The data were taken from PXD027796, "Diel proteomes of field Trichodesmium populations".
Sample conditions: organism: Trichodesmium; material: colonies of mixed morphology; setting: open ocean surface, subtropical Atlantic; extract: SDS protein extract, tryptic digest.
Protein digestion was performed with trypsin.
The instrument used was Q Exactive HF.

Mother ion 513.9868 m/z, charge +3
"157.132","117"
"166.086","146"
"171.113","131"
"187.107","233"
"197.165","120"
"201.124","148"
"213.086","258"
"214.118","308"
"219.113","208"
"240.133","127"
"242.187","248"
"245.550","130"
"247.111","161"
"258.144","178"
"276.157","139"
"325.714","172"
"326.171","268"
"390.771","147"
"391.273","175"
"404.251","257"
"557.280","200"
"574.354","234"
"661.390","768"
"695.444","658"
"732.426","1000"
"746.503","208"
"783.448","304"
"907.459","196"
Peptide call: KLKPDLIASGIKEK [99%]
Modified residues: none; Molecular formula: C70H126N18O20; Theoretical neutral mass: 1538.9396 Da; Intensity explained: 57%; Bond coverage: 7 of 13; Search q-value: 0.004; Order taken from the database: K1-L2, K3-L6, G10-I11, E13-K14
Explained peaks: {"276.157": "y2", "404.251": "y3", "574.354": "y5", "661.390": "y6", "732.426": "y7", "242.187": "b2", "695.444": "b6", "258.144": "y2-18", "171.113": "int GI", "213.086": "int PD", "326.171": "int PDL"}